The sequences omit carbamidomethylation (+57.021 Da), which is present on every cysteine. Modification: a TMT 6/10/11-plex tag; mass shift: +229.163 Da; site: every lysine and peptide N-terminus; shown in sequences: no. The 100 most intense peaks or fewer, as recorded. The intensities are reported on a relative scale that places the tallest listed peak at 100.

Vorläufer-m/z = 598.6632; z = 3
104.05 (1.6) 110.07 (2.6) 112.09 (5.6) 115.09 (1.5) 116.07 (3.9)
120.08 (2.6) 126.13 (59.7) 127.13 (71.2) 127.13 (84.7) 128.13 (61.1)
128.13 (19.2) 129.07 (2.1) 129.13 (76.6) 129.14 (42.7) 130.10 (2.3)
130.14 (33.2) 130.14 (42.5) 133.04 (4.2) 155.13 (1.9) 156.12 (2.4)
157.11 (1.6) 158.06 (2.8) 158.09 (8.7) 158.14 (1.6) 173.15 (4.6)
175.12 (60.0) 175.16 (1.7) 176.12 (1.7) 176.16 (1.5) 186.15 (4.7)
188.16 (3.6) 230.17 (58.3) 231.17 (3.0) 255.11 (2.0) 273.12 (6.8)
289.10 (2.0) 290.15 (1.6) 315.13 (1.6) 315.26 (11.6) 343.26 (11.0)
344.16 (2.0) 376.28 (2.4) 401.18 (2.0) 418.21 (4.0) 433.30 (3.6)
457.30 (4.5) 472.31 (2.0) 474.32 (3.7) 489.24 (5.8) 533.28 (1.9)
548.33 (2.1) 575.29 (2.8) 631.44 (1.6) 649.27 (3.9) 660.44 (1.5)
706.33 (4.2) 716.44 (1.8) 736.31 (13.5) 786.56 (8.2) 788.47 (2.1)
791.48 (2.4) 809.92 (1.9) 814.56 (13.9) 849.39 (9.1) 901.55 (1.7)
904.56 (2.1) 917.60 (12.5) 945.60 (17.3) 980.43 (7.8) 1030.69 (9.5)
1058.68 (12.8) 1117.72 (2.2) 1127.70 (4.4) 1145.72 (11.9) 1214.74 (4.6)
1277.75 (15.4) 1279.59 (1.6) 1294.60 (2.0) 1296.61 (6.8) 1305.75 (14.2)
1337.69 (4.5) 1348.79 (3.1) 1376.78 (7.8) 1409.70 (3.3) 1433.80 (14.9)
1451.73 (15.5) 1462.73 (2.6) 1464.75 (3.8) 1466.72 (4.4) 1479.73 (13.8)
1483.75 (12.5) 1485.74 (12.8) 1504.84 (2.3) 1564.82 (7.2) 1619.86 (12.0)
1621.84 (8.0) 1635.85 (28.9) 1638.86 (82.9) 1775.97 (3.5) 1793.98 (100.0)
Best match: INKMLSCAGADR
Match probability: 99%
PTMs: only the fixed ones
Molecular formula: C69[13C]8H134N20[15N]2O22S2
Monoisotopic mass: 1792.9694 Da
Share of listed intensity explained: 78%
Backbone bonds with an ion: 11 of 11
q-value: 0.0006
Observed mass: 1792.968 Da
Residues the ladder does not order: none
Assigned peaks: {"104.05": "imm. M", "112.09": "imm. R-NH3", "126.13": "tag reporter", "127.13": "tag reporter", "127.13": "tag reporter", "128.13": "tag reporter", "128.13": "tag reporter", "129.13": "tag reporter", "129.14": "tag reporter", "130.14": "tag reporter", "130.14": "tag reporter", "133.04": "imm. C(cam)", "157.11": "y1-H2O", "158.09": "y1-NH3", "175.12": "y1", "176.12": "y1 isotope", "230.17": "whole tag", "231.17": "whole tag isotope", "273.12": "y2-NH3", "289.10": "internal CAG", "290.15": "y2", "315.13": "internal AGAD", "315.26": "a1", "343.26": "b1", "344.16": "y3-NH3", "401.18": "y4-NH3", "418.21": "y4", "457.30": "b2", "489.24": "y5", "649.27": "y6", "716.44": "internal NKML", "736.31": "y7", "786.56": "a3", "814.56": "b3", "849.39": "y8", "917.60": "a4", "945.60": "b4", "980.43": "y9", "1030.69": "a5", "1058.68": "b5", "1117.72": "a6", "1127.70": "b6-H2O", "1145.72": "b6", "1277.75": "a7", "1305.75": "b7", "1337.69": "y10", "1348.79": "a8", "1376.78": "b8", "1433.80": "b9", "1451.73": "y11", "1504.84": "b10", "1619.86": "b11", "1793.98": "p"}

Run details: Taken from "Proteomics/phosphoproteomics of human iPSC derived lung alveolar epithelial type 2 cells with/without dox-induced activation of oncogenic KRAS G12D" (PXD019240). The analysed material came from Homo sapiens. Sample conditions: strain: iPSC line with NKX2-1 GFP and SFTPC tdTomato reporters; material: iPSC-derived alveolar epithelial type 2 cells; genotype: doxycycline-inducible KRAS G12D in AAVS1; extract: whole proteome; tmt mix: doxycycline vs vehicle. Protein digestion was performed with trypsin. MS instrument: Q Exactive HF-X. Fragments with a clear isotope pattern were recalculated as singly charged ions.